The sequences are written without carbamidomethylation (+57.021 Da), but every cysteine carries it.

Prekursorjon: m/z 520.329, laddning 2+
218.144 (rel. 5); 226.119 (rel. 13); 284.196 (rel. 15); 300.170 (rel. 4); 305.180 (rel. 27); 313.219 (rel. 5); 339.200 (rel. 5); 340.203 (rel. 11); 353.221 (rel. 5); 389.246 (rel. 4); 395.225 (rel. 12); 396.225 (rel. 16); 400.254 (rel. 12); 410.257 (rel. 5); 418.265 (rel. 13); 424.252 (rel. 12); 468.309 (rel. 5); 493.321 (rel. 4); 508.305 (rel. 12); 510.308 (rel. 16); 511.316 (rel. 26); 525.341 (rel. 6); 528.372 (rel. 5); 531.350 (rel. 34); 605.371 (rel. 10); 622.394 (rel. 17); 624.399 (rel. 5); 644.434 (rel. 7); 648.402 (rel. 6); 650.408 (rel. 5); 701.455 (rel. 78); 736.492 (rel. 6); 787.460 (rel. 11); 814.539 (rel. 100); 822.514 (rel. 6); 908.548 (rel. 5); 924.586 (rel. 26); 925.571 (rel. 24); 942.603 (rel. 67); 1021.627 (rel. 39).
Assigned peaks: 305.180 = y3 | 418.265 = y4 | 531.350 = y5 | 644.434 = y6 | 701.455 = y7 | 814.539 = y8 | 942.603 = y9 | 226.119 = b2 | 339.200 = b3 | 396.225 = b4 | 622.394 = b6 | 822.514 = b8 | 400.254 = y4-H2O | 924.586 = y9-H2O | 925.571 = y9-NH3 | 605.371 = b6-NH3 | 284.196 = internal-LGI
Best match: PQLGILLSAK
Posterior probability: 90%
Runners-up: PQIGILLSAK - 10%
PTMs: none
Molecular formula: C48H86N12O13
Monoisotopic mass: 1038.6437 Da
Explained intensity: 69%
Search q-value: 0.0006
From protein: Outer membrane protein beta-barrel domain-containing protein (Fjoh_0125, A5FNR0)
Location: 114-123
Organism: Flavobacterium johnsoniae
Specificity: one end was not made by the enzyme

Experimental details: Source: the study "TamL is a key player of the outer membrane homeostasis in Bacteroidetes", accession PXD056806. Sample from Flavobacterium johnsoniae. Experimental condition: medium: CYE medium. Digest: trypsin. The mass spectrometer used for acquisition was timsTOF Pro.